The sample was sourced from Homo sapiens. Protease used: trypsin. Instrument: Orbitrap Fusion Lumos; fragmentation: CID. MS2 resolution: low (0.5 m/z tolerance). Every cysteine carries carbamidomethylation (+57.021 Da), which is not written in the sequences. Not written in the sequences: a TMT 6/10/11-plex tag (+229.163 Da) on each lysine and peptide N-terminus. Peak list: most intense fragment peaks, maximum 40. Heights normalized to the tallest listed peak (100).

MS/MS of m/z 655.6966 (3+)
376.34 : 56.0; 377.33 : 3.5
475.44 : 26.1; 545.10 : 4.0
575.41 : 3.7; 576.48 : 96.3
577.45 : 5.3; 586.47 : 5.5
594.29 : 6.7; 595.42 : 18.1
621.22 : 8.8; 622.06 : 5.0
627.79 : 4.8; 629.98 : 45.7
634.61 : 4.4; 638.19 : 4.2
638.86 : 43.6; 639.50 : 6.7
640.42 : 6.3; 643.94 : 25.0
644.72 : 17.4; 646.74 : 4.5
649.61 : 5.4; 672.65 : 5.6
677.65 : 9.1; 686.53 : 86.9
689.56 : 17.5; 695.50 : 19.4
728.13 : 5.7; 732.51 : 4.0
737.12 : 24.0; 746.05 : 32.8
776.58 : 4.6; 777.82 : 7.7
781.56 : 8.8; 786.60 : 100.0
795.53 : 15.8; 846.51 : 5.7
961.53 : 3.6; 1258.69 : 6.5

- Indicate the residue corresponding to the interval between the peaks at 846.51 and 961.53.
  They sit 115.02 apart, and that matches aspartate (D) (residue mass 115.03).

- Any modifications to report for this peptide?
  Yes. The peptide carries the following: oxidation on M2.

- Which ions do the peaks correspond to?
  b12-18(2+): 786.60
y3: 576.48
b10-18(2+): 686.53
y1: 376.34
b9-18(2+): 629.98
b9(2+): 638.86
b11(2+): 746.05
y2: 475.44
b11-18(2+): 737.12
b10(2+): 695.50
b8(2+): 595.42
y4: 689.56
b12(2+): 795.53
b9-18: 1258.69
b5: 846.51
b8-18(2+): 586.47
y3 isotope: 577.45
y5: 776.58
b6: 961.53
y1 isotope: 377.33

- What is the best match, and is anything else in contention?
    LM(+15.99)QDLDNNSITVK, probability 99%

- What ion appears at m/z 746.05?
  The m/z 746.05 peak is b11(2+), meaning the first 11 residues (LMQDLDNNSIT), charge 2+.

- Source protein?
  Pericentriolar material 1 protein (PCM1, Q15154), residues 1689 to 1701.